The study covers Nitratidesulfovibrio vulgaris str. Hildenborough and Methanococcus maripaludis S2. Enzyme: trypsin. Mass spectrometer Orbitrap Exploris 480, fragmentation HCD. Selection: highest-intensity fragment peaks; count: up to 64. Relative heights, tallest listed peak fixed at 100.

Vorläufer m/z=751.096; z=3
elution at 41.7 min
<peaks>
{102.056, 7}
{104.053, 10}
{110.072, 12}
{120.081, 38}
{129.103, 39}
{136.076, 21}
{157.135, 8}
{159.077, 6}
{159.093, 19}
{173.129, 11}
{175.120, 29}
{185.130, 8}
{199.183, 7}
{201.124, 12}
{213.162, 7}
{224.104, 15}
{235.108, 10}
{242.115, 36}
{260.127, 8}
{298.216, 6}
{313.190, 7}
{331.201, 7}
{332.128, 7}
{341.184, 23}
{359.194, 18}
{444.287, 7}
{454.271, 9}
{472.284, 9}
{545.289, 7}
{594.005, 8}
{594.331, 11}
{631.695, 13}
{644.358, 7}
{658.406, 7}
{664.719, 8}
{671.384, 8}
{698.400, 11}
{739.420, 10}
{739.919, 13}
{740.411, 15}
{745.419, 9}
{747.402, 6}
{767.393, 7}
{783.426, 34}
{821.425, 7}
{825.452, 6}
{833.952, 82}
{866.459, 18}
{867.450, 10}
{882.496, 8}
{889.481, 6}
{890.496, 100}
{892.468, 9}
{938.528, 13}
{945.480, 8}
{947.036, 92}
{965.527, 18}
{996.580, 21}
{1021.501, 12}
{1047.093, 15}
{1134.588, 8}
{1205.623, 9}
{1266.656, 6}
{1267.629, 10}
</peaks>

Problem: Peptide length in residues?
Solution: Peptide length = 20 residues.

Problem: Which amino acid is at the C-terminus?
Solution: R, arginine.

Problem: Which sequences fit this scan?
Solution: GTTVLLTSHVVQELDRLVDR
Conf.: 90%

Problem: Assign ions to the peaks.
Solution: y1 175.120; y5 658.406; y11++ 671.384; y13++ 783.426; y14++ 833.952; y15++ 890.496; y16++ 947.036; y17++ 996.580; y17+++ 664.719; y18++ 1047.093; y18+++ 698.400; b2 159.077; b3 260.127; b4 359.194; b5 472.284; b14++ 739.919; y14-NH3++ 825.452; y16-NH3++ 938.528; b3-H2O 242.115; b4-H2O 341.184; b5-H2O 454.271; a4 331.201; a5 444.287; precursor-NH3+++ 745.419; int TV-CO 173.129; int TV 201.124; int VL 213.162; immonium E 102.056; immonium H 110.072